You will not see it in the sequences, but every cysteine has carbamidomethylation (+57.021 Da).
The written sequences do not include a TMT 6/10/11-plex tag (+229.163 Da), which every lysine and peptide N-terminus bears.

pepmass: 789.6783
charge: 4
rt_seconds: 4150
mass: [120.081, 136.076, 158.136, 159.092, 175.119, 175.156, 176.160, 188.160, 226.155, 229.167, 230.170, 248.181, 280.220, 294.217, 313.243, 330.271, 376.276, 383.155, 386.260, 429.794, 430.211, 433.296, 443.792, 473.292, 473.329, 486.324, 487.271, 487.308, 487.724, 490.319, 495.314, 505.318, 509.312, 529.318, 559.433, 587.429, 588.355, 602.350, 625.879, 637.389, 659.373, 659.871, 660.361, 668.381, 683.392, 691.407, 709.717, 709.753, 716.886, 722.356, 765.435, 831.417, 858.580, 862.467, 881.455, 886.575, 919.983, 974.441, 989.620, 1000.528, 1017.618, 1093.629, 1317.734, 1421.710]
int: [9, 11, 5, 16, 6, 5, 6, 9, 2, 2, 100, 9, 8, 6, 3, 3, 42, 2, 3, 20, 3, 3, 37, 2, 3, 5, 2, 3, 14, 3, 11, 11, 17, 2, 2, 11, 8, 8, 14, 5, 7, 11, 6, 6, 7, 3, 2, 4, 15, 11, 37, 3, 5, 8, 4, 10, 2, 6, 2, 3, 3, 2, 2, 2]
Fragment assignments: y1 +K 376.276; y2 +E 505.318; y3 +Y 668.381; y4 +P 765.435; y6++ +KQ 625.879; y7++ +D 683.392; y11++ 862.467; y12++ +N(+0.98) 919.983; b1 +K 587.429; b1++ 294.217; b4 +LGE 886.575; b4++ 443.792; b5 +M 1017.618; b5++ 509.312; b6++ +W 602.350; b7 +N 1317.734; b7++ 659.373; b8++ +N(+0.98) 716.886; y2-H2O 487.308; a1 559.433; a4 858.580; a5 989.620; internal-DK 473.292; internal-KQ 486.324; immonium Y 136.076; immonium W 159.092; whole tag 230.170; b7++ 13C 659.871
Call: KLGEMWNN(+0.98)TAADDKQPYEK, probability 98%
Mods: deamidation on N8; Molecular formula: C129[13C]16H227N29[15N]4O42S; Error: +1.9 ppm; Intensity explained: 68%; Bonds covered: 12 of 18; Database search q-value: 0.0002; Protein match: High mobility group protein B1 (Hmgb1, P63158); Location: 128-146; Species: Mus musculus; Observed mass: 3154.684 Da

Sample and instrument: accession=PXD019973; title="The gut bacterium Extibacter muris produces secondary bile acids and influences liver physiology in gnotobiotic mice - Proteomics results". Sample from Mus musculus. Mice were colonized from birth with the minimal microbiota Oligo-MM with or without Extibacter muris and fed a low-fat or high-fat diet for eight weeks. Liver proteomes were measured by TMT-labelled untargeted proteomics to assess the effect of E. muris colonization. Experimental condition: material: liver. Digestion: trypsin. Instrument used: Q Exactive HF.